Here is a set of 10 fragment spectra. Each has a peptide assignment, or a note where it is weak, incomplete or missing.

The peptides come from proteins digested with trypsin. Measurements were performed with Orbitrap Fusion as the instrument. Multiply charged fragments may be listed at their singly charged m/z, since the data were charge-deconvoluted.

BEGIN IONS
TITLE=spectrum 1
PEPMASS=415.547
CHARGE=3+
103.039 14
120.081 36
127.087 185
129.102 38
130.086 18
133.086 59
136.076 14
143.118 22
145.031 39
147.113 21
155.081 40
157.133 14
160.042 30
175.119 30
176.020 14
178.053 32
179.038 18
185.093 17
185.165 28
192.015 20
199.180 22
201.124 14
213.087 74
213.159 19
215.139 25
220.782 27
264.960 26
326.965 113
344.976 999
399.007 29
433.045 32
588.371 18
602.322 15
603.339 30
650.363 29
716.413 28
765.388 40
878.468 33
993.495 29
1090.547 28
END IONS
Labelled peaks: y1 +K = 147.113, y5 = 650.363, y6 +D = 765.388, y7 +L = 878.468, y8 +D = 993.495, y9 +P = 1090.547, b2 +GP = 155.081, y1-H2O = 129.102, y1-NH3 = 130.086, a2 = 127.087, imm F = 120.081
Leading candidate: GPPDLDEAFRK (confidence 99%)

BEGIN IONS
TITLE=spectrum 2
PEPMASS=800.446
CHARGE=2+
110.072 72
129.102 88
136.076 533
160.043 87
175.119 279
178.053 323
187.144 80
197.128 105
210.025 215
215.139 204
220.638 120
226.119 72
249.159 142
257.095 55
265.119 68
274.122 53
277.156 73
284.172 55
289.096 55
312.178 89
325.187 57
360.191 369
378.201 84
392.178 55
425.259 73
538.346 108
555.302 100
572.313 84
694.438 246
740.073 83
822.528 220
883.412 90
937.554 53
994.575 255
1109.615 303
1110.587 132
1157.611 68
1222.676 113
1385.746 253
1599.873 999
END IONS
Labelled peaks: y1 +R = 175.119, y2 +H = 312.178, y3 +L = 425.259, y4 +L = 538.346, y6 +GV = 694.438, y7 +K = 822.528, y8 +D = 937.554, y9 +G = 994.575, y10 +D = 1109.615, y10^2+ = 555.302, y11 +I = 1222.676, y12 +Y = 1385.746, b2 +IT = 215.139, b3 +Y = 378.201, b2-H2O = 197.128, b3-H2O = 360.191, b11-H2O = 1157.611, a2 = 187.144, precursor = 1599.873, internal YI-CO = 249.159, internal TY = 265.119, internal YI = 277.156, internal YID = 392.178, imm H = 110.072, imm Y = 136.076
Leading candidate: ITYIDGDKGVLLHR (confidence 99%)

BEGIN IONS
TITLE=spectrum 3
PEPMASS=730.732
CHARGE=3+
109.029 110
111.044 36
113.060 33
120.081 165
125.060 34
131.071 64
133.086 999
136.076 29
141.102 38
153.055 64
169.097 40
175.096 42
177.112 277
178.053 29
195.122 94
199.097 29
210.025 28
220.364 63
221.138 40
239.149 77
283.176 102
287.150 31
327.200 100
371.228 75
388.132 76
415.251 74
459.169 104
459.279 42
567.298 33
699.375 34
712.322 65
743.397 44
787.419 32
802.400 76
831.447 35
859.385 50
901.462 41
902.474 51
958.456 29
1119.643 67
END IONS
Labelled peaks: y11 = 1119.643, b7 = 712.322, b8 +F = 859.385, b9 +V = 958.456, imm F = 120.081, imm Y = 136.076
Leading candidate: NQDPSGIFVLPAYSAVTVIAK (confidence 60%)

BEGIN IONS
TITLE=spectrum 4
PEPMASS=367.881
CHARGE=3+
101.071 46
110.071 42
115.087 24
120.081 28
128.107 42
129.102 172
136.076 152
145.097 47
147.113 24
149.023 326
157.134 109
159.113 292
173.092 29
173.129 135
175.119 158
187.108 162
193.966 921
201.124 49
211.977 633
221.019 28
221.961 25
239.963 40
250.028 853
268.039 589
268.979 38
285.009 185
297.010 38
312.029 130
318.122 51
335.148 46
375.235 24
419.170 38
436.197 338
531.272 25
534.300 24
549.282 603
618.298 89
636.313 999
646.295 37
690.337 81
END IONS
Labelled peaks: y1 +R = 175.119, y3 +VT = 375.235, y6 +DEA = 690.337, a2 = 157.134
Leading candidate: AIVKDEAVTR (confidence 90%)

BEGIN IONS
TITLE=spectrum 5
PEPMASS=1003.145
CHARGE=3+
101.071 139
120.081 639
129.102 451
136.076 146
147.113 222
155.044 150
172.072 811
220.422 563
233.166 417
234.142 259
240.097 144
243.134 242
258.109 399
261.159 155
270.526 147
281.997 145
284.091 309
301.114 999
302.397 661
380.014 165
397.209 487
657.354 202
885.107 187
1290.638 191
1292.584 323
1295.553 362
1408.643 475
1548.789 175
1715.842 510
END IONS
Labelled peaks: y1 +K = 147.113, y2 +S = 234.142, y3 +Y = 397.209, y5 +FL = 657.354, y11 = 1295.553, y12 +L = 1408.643, y15 +PPI = 1715.842, b2 +NG = 172.072, b3 +E = 301.114, b11 = 1292.584, y1-H2O = 129.102, b2-NH3 = 155.044, b3-NH3 = 284.091, internal FL-CO = 233.166, internal EQ-H2O = 240.097, internal EL = 243.134, internal EQ = 258.109, internal FL = 261.159, imm Q = 101.071, imm F = 120.081, imm Y = 136.076
Leading candidate: NGELEQDYKNTPPILDSDGTYFLYSK (confidence 90%)

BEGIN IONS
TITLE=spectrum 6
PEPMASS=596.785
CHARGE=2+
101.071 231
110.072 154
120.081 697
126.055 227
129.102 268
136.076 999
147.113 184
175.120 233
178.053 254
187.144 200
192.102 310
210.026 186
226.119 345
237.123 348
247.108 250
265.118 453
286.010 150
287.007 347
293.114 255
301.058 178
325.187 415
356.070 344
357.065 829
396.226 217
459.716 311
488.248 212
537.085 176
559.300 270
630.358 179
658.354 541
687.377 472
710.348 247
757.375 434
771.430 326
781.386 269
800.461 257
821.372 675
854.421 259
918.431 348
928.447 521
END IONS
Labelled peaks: y1 +R = 175.120, y6 = 710.348, y7 +A = 781.386, y8 +F = 928.447, b2 +YT = 265.118, b2-H2O = 247.108, a2 = 237.123, imm F = 120.081, imm Y = 136.076
Leading candidate: YTFADVASYR (confidence 90%)

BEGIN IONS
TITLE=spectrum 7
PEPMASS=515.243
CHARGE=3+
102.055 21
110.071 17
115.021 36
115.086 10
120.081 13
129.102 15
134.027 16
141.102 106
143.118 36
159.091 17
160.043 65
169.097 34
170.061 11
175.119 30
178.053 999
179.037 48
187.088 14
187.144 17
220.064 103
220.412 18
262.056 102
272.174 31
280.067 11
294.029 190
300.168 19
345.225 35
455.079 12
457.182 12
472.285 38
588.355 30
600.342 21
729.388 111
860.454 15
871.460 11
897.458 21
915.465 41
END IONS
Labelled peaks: y1 +R = 175.119, y3 +GL = 345.225, y6 +GSV = 588.355, b4 = 457.182, imm E = 102.055, imm H = 110.071, imm F = 120.081
Leading candidate: DGFHPDSAEGSVGLR (confidence 90%)

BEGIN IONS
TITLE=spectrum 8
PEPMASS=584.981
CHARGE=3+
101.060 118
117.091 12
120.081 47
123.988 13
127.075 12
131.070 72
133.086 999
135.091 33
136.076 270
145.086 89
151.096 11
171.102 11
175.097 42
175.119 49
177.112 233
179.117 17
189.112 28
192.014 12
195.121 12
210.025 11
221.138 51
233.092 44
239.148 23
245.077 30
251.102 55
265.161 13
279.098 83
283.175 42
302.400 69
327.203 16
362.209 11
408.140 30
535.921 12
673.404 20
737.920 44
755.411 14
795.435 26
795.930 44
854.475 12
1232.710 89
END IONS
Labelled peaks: y1 +R = 175.119, y10 = 1232.710, y11^2+ +L = 673.404, y12^2+ +E = 737.920, y13^2+ +D = 795.435, b2 +YD = 279.098, b3 +E = 408.140, y6-NH3 = 755.411, a2 = 251.102, internal LFT = 362.209, imm F = 120.081, imm Y = 136.076, y13^2+ 13C = 795.930
Leading candidate: YDELFTLVQAELRR (confidence 90%)

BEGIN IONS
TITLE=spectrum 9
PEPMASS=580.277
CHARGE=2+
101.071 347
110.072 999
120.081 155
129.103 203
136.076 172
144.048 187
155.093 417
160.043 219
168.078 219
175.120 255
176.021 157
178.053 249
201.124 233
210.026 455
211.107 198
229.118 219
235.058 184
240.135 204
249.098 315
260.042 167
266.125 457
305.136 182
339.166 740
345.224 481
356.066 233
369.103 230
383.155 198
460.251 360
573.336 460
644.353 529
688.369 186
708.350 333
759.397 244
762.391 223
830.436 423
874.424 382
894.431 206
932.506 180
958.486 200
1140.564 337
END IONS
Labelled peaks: y1 +R = 175.120, y6 = 708.350, y7 +W = 894.431, b2 +HQ = 266.125, y6-CH4SO = 644.353, y7-CH4SO = 830.436, y8-CH4SO = 958.486, b2-NH3 = 249.098, imm Q = 101.071, imm H = 110.072, imm F = 120.081
Leading candidate: HQWPAFM[+15.9949]AR (confidence 90%)

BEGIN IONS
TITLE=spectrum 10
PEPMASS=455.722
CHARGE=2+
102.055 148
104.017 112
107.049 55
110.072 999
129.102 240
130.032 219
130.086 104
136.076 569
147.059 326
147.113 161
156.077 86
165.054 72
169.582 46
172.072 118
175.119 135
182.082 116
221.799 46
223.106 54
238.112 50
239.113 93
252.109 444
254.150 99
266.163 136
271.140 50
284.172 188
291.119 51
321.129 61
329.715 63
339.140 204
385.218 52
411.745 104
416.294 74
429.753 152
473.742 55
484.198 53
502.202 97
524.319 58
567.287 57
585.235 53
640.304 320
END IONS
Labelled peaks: y1 +R = 175.119, y5 = 640.304, b2 +NG = 172.072, b3 +V = 271.140, imm Y = 136.076
Leading candidate: NGVTSNYR (confidence 85%)